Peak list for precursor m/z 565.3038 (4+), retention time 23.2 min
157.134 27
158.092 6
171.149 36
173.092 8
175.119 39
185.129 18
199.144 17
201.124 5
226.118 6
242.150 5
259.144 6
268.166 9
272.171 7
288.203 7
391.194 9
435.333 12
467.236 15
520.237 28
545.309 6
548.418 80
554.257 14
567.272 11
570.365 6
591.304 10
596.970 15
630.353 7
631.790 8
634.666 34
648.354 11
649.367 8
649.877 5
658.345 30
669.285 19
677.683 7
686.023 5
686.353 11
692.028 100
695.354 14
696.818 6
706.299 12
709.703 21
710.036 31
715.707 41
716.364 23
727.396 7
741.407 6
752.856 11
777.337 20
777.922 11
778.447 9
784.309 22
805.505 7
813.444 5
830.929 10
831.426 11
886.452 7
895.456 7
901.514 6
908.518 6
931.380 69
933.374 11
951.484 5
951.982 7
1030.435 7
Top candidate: LATALQK(+28.03)LEEAEK(+28.03)AADESER
Match confidence: 85%
PTMs: dimethylation on K7 and dimethylation on K13
Chemical formula: C96H164N26O36
Monoisotopic mass: 2257.1802 Da
Precursor error: +2.6 ppm
Matched intensity: 45%
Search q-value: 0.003
Neutral mass: 2257.186 Da
Explained peaks: [(175.119, "y1 +R"), (391.194, "y3 +SE"), (520.237, "y4 +E"), (706.299, "y6 +AD"), (777.337, "y7 +A"), (467.236, "y8^2+ +K(+28.03)"), (567.272, "y10^2+ +AE"), (631.790, "y11^2+ +E"), (752.856, "y13^2+ +LE"), (830.929, "y14^2+ +K(+28.03)"), (596.970, "y15^3+ +Q"), (634.666, "y16^3+ +L"), (658.345, "y17^3+ +A"), (692.028, "y18^3+ +T"), (715.707, "y19^3+ +A"), (185.129, "b2 +LA"), (158.092, "y1-NH3"), (268.166, "b3-H2O"), (157.134, "a2"), (173.092, "int. AT"), (242.150, "int. LQ"), (831.426, "y14^2+ isotope")]

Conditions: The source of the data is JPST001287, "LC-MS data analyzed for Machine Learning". Source species: Mus musculus. Method study using machine learning to classify true peptide chromatographic peaks versus noise in LC-MS/MS data. Tryptic digests of a single mouse liver were analysed unlabelled for algorithm training and evaluation, and as a 1:1 mixture of light and heavy dimethyl-labelled peptides for a quantitative test. Liver homogenized in phase-transfer surfactant, reduced (TCEP), alkylated (iodoacetamide), digested with trypsin and Lys-C, StageTip C18 desalted; optional light/heavy dimethyl labelling; nanoLC (EASY-nLC 1000, C18) with Q Exactive MS/MS. Sample conditions: strain: C57BL/6; material: liver; health: healthy adult male; extract: tryptic and Lys-C peptides; mix: light and heavy dimethyl-labelled liver digest 1:1. Digestion was done with trypsin. Data acquired on Q Exactive.